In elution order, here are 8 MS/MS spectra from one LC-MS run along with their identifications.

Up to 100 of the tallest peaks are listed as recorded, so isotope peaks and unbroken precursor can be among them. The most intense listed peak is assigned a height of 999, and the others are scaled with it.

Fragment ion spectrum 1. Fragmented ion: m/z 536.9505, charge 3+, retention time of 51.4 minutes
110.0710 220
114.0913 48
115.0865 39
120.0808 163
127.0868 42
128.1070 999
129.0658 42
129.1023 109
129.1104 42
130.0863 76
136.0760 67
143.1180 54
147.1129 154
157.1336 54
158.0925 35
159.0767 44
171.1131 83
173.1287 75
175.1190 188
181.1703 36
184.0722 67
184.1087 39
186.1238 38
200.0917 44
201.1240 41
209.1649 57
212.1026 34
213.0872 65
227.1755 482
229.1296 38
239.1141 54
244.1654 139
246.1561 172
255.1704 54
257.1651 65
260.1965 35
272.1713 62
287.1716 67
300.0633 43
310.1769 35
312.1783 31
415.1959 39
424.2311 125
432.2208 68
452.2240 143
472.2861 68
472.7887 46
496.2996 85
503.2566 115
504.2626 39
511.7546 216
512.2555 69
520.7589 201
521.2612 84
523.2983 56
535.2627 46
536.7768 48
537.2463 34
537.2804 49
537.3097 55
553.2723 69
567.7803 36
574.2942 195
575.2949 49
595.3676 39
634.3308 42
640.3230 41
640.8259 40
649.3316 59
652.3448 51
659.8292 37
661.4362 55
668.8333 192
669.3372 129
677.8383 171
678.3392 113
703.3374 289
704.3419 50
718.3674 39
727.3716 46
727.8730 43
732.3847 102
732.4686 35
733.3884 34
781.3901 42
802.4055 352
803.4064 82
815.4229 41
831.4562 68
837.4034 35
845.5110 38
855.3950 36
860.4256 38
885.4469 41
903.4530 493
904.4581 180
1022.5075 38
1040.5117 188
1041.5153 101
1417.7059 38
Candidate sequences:
- [+42.0106]-LVGSGLHTVEAAGEAR: 99%
Chemical formula: C68H113N21O24
Protein: EMILIN-1 (EMILIN1, Q9Y6C2)
Neutral mass: 1607.830 Da
Order taken from the database: S4-L6, G13-E14
Ions assigned: 110.0710 [immonium H], 128.1070 [a1], 129.0658 [int. AG], 129.1104 [a1 isotope], 143.1180 [int. GL-CO], 158.0925 [y1-NH3], 171.1131 [int. GL], 173.1287 [int. TV-CO], 175.1190 [y1], 201.1240 [int. TV], 227.1755 [a2], 229.1296 [y2-NH3], 239.1141 [int. HT], 246.1561 [y2], 255.1704 [b2], 415.1959 [y4-NH3], 432.2208 [y4], 503.2566 [y5], 504.2626 [y5 isotope], 511.7546 [y10-H2O 2+], 512.2555 [y10-H2O 2+ isotope], 520.7589 [y10 2+], 521.2612 [y10 2+ isotope], 574.2942 [y6], 575.2949 [y6 isotope], 640.3230 [y13-H2O 2+], 640.8259 [y13-H2O 2+ isotope], 649.3316 [y13 2+], 668.8333 [y14-H2O 2+], 669.3372 [y14-H2O 2+ isotope], 677.8383 [y14 2+], 678.3392 [y14 2+ isotope], 703.3374 [y7], 704.3419 [y7 isotope], 718.3674 [y15-H2O 2+], 727.3716 [y15 2+], 727.8730 [y15 2+ isotope], 802.4055 [y8], 803.4064 [y8 isotope], 885.4469 [y9-H2O], 903.4530 [y9], 904.4581 [y9 isotope], 1022.5075 [y10-H2O], 1040.5117 [y10], 1041.5153 [y10 isotope]

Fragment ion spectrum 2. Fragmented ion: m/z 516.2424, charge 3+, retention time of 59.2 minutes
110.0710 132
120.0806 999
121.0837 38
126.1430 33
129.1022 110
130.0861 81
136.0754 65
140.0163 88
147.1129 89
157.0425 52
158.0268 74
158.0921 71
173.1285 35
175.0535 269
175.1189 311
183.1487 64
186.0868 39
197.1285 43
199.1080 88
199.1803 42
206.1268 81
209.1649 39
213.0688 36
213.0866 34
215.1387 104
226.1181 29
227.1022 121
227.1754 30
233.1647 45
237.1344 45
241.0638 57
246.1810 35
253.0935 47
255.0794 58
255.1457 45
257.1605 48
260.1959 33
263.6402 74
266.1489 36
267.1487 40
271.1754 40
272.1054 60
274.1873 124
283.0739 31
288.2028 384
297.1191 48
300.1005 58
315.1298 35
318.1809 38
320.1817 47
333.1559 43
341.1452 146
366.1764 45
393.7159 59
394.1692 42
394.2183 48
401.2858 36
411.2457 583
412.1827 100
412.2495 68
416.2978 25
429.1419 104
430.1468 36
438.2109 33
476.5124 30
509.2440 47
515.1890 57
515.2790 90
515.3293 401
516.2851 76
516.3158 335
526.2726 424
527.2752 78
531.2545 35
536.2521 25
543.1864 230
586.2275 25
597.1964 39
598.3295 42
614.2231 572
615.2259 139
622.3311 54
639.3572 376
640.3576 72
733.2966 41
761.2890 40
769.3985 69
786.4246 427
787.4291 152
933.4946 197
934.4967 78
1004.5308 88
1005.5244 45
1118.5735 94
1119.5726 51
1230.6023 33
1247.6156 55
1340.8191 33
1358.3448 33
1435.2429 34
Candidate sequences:
- [+42.0106]-C[+57.0215]PENAFFLDHVR: 99%
Chemical formula: C69H99N19O20S
Protein: Unconventional myosin-Ic (MYO1C, O00159)
Neutral mass: 1545.705 Da
Order taken from the database: C1-P2
Ions assigned: 110.0710 [immonium H], 120.0806 [immonium F], 121.0837 [immonium F isotope], 158.0921 [y1-NH3], 175.0535 [a1], 175.1189 [y1], 186.0868 [int. NA], 199.1080 [int. PE-CO], 206.1268 [y3 2+], 227.1022 [int. PE], 237.1344 [int. HV], 253.0935 [int. DH], 257.1605 [y2-NH3], 263.6402 [y4 2+], 272.1054 [a2], 274.1873 [y2], 297.1191 [int. ENA-H2O], 300.1005 [b2], 315.1298 [int. ENA], 320.1817 [y5 2+], 333.1559 [int. NAF], 341.1452 [int. PEN], 366.1764 [int. LDH], 393.7159 [y6 2+], 394.2183 [y6 2+ isotope], 411.2457 [y3], 412.1827 [int. PENA], 412.2495 [y3 isotope], 429.1419 [b3], 430.1468 [b3 isotope], 509.2440 [y4-NH3], 515.1890 [a4], 526.2726 [y4], 527.2752 [y4 isotope], 543.1864 [b4], 586.2275 [a5], 597.1964 [b5-NH3], 614.2231 [b5], 615.2259 [b5 isotope], 622.3311 [y5-NH3], 639.3572 [y5], 640.3576 [y5 isotope], 733.2966 [a6], 761.2890 [b6], 769.3985 [y6-NH3], 786.4246 [y6], 787.4291 [y6 isotope], 933.4946 [y7], 934.4967 [y7 isotope], 1004.5308 [y8], 1118.5735 [y9], 1119.5726 [y9 isotope], 1247.6156 [y10]

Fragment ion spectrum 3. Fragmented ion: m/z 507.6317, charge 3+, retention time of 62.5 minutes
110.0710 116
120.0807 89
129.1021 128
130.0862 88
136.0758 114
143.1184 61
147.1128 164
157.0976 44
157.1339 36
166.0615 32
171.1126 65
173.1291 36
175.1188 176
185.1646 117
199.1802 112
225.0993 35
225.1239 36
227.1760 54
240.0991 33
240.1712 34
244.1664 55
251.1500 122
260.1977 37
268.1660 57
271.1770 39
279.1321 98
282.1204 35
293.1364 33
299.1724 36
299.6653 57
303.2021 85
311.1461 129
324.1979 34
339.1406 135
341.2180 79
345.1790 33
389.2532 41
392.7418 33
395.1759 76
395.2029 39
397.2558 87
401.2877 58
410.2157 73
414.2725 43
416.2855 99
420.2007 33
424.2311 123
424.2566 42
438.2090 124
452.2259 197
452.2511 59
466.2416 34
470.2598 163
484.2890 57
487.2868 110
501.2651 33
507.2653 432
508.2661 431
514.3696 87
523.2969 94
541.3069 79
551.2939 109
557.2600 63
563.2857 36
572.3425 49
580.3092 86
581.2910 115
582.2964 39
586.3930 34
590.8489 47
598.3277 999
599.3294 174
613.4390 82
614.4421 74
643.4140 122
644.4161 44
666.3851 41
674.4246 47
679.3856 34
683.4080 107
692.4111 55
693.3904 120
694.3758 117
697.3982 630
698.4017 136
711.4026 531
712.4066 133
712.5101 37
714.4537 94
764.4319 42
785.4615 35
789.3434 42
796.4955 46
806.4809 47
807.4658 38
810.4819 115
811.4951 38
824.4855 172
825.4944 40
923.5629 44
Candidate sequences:
- [+42.0106]-KGLEQLLVGGSHLK: 99%
Chemical formula: C68H117N19O20
Protein: Collagen alpha-1(VI) chain (COL6A1, P12109)
Neutral mass: 1519.873 Da
Order taken from the database: G2-L3
Ions assigned: 110.0710 [immonium H], 129.1021 [y1-H2O], 130.0862 [y1-NH3], 143.1184 [a1], 147.1128 [y1], 157.0976 [int. VG], 171.1126 [b1], 199.1802 [int. LL-CO], 225.0993 [int. SH], 227.1760 [int. LL], 251.1500 [int. HL], 260.1977 [y2], 282.1204 [int. GSH], 299.6653 [b5 2+], 324.1979 [b3-NH3], 339.1406 [int. GGSH], 341.2180 [b3], 395.2029 [int. GSHL], 397.2558 [y3], 452.2511 [b4-H2O], 470.2598 [b4], 484.2890 [y4], 523.2969 [y5-H2O], 541.3069 [y5], 580.3092 [b5-H2O], 581.2910 [b5-NH3], 582.2964 [b5-NH3 isotope], 598.3277 [b5], 599.3294 [b5 isotope], 679.3856 [y7-H2O], 683.4080 [a6], 693.3904 [b6-H2O], 694.3758 [b6-NH3], 697.3982 [y7], 698.4017 [y7 isotope], 711.4026 [b6], 712.4066 [b6 isotope], 796.4955 [a7], 806.4809 [b7-H2O], 807.4658 [b7-NH3], 810.4819 [y8], 824.4855 [b7], 825.4944 [b7 isotope], 923.5629 [b8]

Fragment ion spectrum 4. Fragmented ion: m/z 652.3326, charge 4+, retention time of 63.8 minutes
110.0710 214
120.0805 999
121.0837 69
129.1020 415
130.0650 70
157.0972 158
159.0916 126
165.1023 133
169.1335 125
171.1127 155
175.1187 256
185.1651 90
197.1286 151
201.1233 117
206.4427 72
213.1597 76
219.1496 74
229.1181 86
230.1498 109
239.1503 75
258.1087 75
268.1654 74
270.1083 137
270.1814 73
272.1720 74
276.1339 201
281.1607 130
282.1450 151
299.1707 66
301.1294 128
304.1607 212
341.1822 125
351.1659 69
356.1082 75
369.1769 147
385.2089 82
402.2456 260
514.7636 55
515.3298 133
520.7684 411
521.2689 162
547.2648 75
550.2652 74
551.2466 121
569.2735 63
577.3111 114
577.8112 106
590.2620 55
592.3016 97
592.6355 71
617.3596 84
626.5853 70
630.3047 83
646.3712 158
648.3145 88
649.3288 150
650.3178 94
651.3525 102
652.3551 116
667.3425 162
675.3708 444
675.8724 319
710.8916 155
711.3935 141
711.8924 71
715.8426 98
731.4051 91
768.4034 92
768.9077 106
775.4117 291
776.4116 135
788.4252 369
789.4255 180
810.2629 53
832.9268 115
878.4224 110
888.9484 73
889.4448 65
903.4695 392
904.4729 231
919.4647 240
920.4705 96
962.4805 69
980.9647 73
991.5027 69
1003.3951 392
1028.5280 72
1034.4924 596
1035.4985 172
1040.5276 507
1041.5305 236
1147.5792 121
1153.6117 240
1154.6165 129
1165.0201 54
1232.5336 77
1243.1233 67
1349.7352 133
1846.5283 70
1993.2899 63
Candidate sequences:
- [+42.0106]-QKPDGVFQEDAPVIHQEMIGGLR: 95%
Chemical formula: C114H180N32O36S
Protein: Complement C3 (C3, P01024)
Neutral mass: 2605.301 Da
Order taken from the database: Q1-K2, P3-V6, F7-Q8, P12-V13, G20-L22
Ions assigned: 110.0710 [immonium H], 120.0805 [immonium F], 121.0837 [immonium F isotope], 129.1020 [int. GV-CO], 157.0972 [int. GV], 169.1335 [int. PV-CO], 171.1127 [int. IG], 175.1187 [y1], 185.1651 [int. VI-CO], 197.1286 [int. PV], 213.1597 [int. VI], 258.1087 [int. QE], 268.1654 [int. APV], 270.1083 [int. PDG], 276.1339 [int. FQ], 281.1607 [b2-H2O], 282.1450 [b2-NH3], 299.1707 [b2], 341.1822 [int. KPD], 369.1769 [int. PDGV], 385.2089 [y10 3+], 402.2456 [y4], 515.3298 [y5], 520.7684 [y9 2+], 521.2689 [y9 2+ isotope], 550.2652 [b5-H2O], 551.2466 [b5-NH3], 577.3111 [y10 2+], 577.8112 [y10 2+ isotope], 646.3712 [y6], 649.3288 [b6-H2O], 650.3178 [b6-NH3], 667.3425 [b6], 675.3708 [y12 2+], 675.8724 [y12 2+ isotope], 710.8916 [y13 2+], 711.3935 [y13 2+ isotope], 711.8924 [y13 2+ 2nd isotope], 768.4034 [y14 2+], 768.9077 [y14 2+ isotope], 775.4117 [y7], 776.4116 [y7 isotope], 832.9268 [y15 2+], 903.4695 [y8], 904.4729 [y8 isotope], 980.9647 [b17 2+], 1040.5276 [y9], 1041.5305 [y9 isotope], 1153.6117 [y10], 1154.6165 [y10 isotope], 1349.7352 [y12]

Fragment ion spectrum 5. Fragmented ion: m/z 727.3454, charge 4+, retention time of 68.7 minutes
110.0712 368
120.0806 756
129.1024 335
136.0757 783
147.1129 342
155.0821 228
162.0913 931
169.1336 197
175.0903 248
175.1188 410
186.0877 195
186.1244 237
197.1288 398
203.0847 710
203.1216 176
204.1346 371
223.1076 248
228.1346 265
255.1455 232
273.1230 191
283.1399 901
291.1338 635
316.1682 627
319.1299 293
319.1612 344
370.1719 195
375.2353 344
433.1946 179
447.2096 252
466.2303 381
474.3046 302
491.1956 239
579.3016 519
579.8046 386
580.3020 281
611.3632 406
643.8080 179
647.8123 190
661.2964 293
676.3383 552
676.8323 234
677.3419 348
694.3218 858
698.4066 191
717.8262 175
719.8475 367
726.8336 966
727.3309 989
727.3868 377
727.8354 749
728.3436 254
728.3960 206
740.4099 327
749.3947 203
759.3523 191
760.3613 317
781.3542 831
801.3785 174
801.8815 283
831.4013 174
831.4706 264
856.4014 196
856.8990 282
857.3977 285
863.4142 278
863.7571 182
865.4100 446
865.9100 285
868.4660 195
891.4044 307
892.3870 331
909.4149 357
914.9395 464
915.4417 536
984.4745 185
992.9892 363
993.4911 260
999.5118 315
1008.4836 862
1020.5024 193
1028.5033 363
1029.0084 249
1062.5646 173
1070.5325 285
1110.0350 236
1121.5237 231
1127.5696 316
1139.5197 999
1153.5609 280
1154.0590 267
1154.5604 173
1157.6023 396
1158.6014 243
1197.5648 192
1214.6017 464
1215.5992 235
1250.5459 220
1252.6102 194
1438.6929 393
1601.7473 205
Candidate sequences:
- [+42.0106]-FEPGQSYAGVVQYSHSQMQEHVSLR: 99%
Chemical formula: C127H188N36O41S
Protein: Collagen alpha-1(VI) chain (COL6A1, P12109)
Neutral mass: 2905.352 Da
Order taken from the database: F1-E2, P3-Q5, G9-V10, S23-L24
Ions assigned: 110.0712 [immonium H], 120.0806 [immonium F], 136.0757 [immonium Y], 155.0821 [int. PG], 162.0913 [a1], 175.1188 [y1], 186.0877 [int. GQ], 228.1346 [int. VQ], 283.1399 [int. PGQ], 291.1338 [a2], 319.1299 [b2], 370.1719 [int. PGQS], 375.2353 [y3], 474.3046 [y4], 611.3632 [y5], 647.8123 [y23 4+], 676.3383 [y11 2+], 719.8475 [y12 2+], 740.4099 [y6], 801.3785 [y13 2+], 801.8815 [y13 2+ isotope], 856.4014 [y14-H2O 2+], 856.8990 [y14-NH3 2+], 857.3977 [y14-NH3 2+ isotope], 863.4142 [y23 3+], 865.4100 [y14 2+], 865.9100 [y14 2+ isotope], 868.4660 [y7], 914.9395 [y15 2+], 915.4417 [y15 2+ isotope], 984.4745 [y17-NH3 2+], 992.9892 [y17 2+], 993.4911 [y17 2+ isotope], 999.5118 [y8], 1028.5033 [y18 2+], 1029.0084 [y18 2+ isotope], 1110.0350 [y19 2+], 1127.5696 [y9], 1139.5197 [b20-H2O 2+], 1153.5609 [y20 2+], 1154.0590 [y20 2+ isotope], 1154.5604 [y20 2+ 2nd isotope], 1197.5648 [y10-NH3], 1214.6017 [y10], 1215.5992 [y10 isotope], 1438.6929 [y12], 1601.7473 [y13]

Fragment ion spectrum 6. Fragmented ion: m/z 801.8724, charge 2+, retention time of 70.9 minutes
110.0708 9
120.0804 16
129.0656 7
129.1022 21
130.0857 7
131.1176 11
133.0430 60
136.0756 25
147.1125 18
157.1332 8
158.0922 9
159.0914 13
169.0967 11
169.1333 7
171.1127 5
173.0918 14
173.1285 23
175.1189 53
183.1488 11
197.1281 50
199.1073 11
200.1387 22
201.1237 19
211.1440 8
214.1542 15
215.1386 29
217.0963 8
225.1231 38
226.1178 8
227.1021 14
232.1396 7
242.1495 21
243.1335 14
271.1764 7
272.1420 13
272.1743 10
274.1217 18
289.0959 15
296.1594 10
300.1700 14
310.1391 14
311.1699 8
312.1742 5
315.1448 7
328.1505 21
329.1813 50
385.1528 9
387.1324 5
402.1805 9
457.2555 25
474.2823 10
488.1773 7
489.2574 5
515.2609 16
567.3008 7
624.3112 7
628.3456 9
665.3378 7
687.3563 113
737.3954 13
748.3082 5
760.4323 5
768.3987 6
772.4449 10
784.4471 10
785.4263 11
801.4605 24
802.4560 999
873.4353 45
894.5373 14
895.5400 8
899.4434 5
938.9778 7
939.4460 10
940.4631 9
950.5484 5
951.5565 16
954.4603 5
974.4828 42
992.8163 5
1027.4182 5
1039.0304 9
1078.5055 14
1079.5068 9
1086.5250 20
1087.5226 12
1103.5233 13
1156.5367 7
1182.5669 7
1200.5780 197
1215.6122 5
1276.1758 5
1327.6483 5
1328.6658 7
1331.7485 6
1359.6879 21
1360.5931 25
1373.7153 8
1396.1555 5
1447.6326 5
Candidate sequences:
- [+42.0106]-SLC[+57.0215]PETWPTWAGR: 99%
Chemical formula: C72H103N19O21S
Protein: Unconventional myosin-Ic (MYO1C, O00159)
Neutral mass: 1601.730 Da
Order taken from the database: S1-L2, P8-T9, W10-A11
Ions assigned: 133.0430 [immonium C(cam)], 158.0922 [y1-NH3], 159.0914 [immonium W], 175.1189 [y1], 215.1386 [a2], 225.1231 [b2-H2O], 232.1396 [y2], 243.1335 [b2], 310.1391 [int. PET-H2O], 315.1448 [int. WAG], 328.1505 [int. PET], 385.1528 [b3-H2O], 387.1324 [int. C[+57.0215]PE], 488.1773 [int. C[+57.0215]PET], 489.2574 [y4], 687.3563 [y6], 873.4353 [y7], 974.4828 [y8], 1103.5233 [y9], 1182.5669 [y10-H2O], 1200.5780 [y10]

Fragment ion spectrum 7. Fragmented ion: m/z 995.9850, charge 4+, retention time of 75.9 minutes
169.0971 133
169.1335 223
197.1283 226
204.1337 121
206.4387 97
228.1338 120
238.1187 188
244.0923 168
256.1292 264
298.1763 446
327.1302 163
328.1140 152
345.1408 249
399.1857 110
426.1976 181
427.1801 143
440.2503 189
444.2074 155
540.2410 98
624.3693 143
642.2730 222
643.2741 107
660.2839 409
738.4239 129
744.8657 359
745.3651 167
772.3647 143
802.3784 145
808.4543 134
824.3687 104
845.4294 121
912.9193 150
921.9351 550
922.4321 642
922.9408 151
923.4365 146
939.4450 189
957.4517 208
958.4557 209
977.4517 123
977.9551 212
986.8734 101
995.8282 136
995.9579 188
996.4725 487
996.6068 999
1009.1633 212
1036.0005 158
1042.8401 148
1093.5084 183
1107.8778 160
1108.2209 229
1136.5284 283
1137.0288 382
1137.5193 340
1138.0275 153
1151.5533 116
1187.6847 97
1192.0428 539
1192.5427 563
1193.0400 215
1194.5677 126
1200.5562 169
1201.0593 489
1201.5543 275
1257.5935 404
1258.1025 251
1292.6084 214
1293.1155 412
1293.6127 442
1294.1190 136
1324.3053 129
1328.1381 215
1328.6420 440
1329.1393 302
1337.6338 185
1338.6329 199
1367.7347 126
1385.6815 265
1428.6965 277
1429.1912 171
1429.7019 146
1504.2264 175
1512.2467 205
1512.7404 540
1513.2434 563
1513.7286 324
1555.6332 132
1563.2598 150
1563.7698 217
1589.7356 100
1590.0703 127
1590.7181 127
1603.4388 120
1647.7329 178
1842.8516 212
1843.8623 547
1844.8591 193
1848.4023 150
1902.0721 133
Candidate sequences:
- QDTVSEPVTPASLAALQSDVQPVGHDYVEEVRN[+0.9840]DEGK: 90%
Chemical formula: C169H266N46O65
Protein: Zinc finger RNA-binding protein (ZFR, Q96KR1)
Neutral mass: 3979.911 Da
Order taken from the database: Q1-D2, S5-E6, P7-V8, P10-A11, S12-L13, Q17-S18, V20-Q21, P22-V23, H25-D26, Y27-E35, G36-K37
Ions assigned: 169.0971 [int. PA], 169.1335 [int. PV-CO], 197.1283 [int. PV], 204.1337 [y2], 228.1338 [int. VQ], 238.1187 [int. PAS-H2O], 244.0923 [b2], 256.1292 [int. PAS], 298.1763 [int. PVT], 327.1302 [b3-H2O], 328.1140 [b3-NH3], 345.1408 [b3], 426.1976 [b4-H2O], 427.1801 [b4-NH3], 440.2503 [int. PASLA], 444.2074 [b4], 642.2730 [b6-H2O], 643.2741 [b6-H2O isotope], 660.2839 [b6], 824.3687 [y14 2+], 939.4450 [b9-H2O], 957.4517 [b9], 958.4557 [b9 isotope], 977.4517 [y17-H2O 2+], 977.9551 [y17-NH3 2+], 1036.0005 [y18 2+], 1093.5084 [y19 2+], 1107.8778 [y31 3+], 1108.2209 [y31 3+ isotope], 1192.0428 [y21-H2O 2+], 1192.5427 [y21-H2O 2+ isotope], 1193.0400 [y21-H2O 2+ 2nd isotope], 1194.5677 [b12-H2O], 1201.0593 [y21 2+], 1201.5543 [y21 2+ isotope], 1257.5935 [y22 2+], 1258.1025 [y22 2+ isotope], 1293.1155 [y23 2+], 1293.6127 [y23 2+ isotope], 1294.1190 [y23 2+ 2nd isotope], 1328.6420 [y24 2+], 1329.1393 [y24 2+ isotope], 1338.6329 [y11], 1428.6965 [y26 2+], 1429.1912 [y26 2+ isotope], 1429.7019 [y26 2+ 2nd isotope], 1504.2264 [y28-NH3 2+], 1512.7404 [y28 2+], 1513.2434 [y28 2+ isotope], 1563.2598 [y29 2+], 1563.7698 [y29 2+ isotope], 1590.7181 [y13], 1647.7329 [y14], 1843.8623 [y16], 1844.8591 [y16 isotope]

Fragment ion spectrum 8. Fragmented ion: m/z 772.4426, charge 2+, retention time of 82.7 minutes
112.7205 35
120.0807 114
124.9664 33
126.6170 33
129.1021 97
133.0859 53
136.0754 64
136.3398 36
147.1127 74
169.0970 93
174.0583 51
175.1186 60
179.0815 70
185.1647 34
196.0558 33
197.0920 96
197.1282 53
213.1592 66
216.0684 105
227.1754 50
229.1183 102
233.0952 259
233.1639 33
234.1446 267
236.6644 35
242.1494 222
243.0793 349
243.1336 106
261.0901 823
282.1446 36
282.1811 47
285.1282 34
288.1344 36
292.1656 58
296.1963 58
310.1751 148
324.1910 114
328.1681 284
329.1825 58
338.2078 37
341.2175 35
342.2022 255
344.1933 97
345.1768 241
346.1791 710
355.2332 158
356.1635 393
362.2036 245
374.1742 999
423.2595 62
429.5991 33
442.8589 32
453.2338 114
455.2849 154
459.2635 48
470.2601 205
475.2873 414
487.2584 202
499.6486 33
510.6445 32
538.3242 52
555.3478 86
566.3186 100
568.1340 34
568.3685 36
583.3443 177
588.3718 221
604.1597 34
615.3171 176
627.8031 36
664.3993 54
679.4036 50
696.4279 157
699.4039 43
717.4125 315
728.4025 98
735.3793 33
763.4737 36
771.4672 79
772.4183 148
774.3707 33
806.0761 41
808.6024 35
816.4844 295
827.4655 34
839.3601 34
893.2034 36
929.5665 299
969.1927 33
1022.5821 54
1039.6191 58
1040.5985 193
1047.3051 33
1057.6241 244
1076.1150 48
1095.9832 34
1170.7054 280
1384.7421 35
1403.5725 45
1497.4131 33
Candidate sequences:
- [+42.0106]-MSLLQLVEILQSK: 99%
Chemical formula: C69H122N16O21S
Protein: Unconventional myosin-Ic (MYO1C, O00159)
Neutral mass: 1542.871 Da
Order taken from the database: none
Ions assigned: 129.1021 [y1-H2O], 147.1127 [y1], 174.0583 [b1], 185.1647 [int. LV-CO], 213.1592 [int. LV], 227.1754 [int. LL], 229.1183 [int. VE], 233.0952 [a2], 234.1446 [y2], 242.1494 [int. LQ], 243.0793 [b2-H2O], 243.1336 [int. EI], 261.0901 [b2], 324.1910 [int. LVE-H2O], 329.1825 [int. LQS], 341.2175 [int. QLV], 342.2022 [int. LVE], 344.1933 [y3-H2O], 345.1768 [y3-NH3], 346.1791 [a3], 355.2332 [int. LLQ], 356.1635 [b3-H2O], 362.2036 [y3], 374.1742 [b3], 455.2849 [int. LVEI], 459.2635 [a4], 470.2601 [int. QLVE], 475.2873 [y4], 487.2584 [b4], 588.3718 [y5], 615.3171 [b5], 699.4039 [y6-H2O], 717.4125 [y6], 728.4025 [b6], 816.4844 [y7], 827.4655 [b7], 929.5665 [y8], 1039.6191 [y9-H2O], 1040.5985 [y9-NH3], 1057.6241 [y9], 1170.7054 [y10]

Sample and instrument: Species sampled: Homo sapiens. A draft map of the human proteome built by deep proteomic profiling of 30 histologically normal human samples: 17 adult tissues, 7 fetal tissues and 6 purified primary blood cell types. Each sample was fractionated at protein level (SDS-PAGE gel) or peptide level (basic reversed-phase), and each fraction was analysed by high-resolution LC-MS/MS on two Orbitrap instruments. Recorded for this sample: clinical group: histologically normal; time: adult; material: testis; extract: SDS-PAGE gel protein fractionation; method: gel fractionation, LTQ Orbitrap Elite; fraction: 07. The proteins were cleaved with trypsin. Fragmented by HCD.